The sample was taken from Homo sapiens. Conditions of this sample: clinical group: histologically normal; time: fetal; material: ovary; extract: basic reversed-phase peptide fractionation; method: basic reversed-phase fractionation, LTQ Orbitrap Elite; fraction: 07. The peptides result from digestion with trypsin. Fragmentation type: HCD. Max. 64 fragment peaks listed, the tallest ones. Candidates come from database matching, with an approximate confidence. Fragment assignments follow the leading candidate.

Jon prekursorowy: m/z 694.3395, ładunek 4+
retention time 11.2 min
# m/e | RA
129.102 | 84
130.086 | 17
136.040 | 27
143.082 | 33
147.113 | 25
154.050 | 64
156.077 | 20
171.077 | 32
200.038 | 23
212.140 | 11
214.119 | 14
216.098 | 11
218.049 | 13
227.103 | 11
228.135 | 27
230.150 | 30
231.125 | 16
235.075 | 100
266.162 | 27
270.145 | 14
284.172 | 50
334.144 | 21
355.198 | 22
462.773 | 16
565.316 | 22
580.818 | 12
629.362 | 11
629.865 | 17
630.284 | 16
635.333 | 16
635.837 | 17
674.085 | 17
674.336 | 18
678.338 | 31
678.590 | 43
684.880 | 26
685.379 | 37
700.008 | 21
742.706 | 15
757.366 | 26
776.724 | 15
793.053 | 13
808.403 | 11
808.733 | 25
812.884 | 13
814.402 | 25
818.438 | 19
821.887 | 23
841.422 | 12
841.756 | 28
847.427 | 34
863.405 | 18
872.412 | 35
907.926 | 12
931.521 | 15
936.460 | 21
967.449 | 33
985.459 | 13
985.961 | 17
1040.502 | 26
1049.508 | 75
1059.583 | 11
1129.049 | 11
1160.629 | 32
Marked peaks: 147.113 = y1 +K | 284.172 = y2 +H | 462.773 = y7++ | 635.333 = y10++ +SEE | 757.366 = y12++ +ED | 821.887 = y13++ +E | 872.412 = y14++ +T | 936.460 = y15++ +K | 1049.508 = y17++ +PE | 700.008 = y17+++ | 742.706 = y18+++ +K | 814.402 = y20+++ +NT | 847.427 = y21+++ +V | 235.075 = b2 +SM[Oxidation] | 334.144 = b3 +V | 129.102 = y1-H2O | 130.086 = y1-NH3 | 266.162 = y2-H2O | 812.884 = y13-H2O++ | 863.405 = y14-H2O++ | 1040.502 = y17-H2O++ | 171.077 = b2-CH4SO | 270.145 = b3-CH4SO | 678.338 = precursor-CH4SO++++ | 355.198 = internal KPE | 635.837 = y10++ 13C | 678.590 = precursor-CH4SO++++ 13C
Candidate: SM[Oxidation]VNTKPEKTEEDSEEVREQKHK
How sure: 0.99
Could also be: none close
Modifications: oxidation on M2
Molecular formula: C113H188N34O45S
Precursor mass error: +3.6 ppm
Share of listed intensity explained: 53%
Bonds covered: 12 of 22
Taxon: Homo sapiens
Precursor neutral mass: 2773.329 Da
Order not shown by the fragments: S1-M2, N4-T5, P7-E8, E12-D13, S14-E16, V17-K21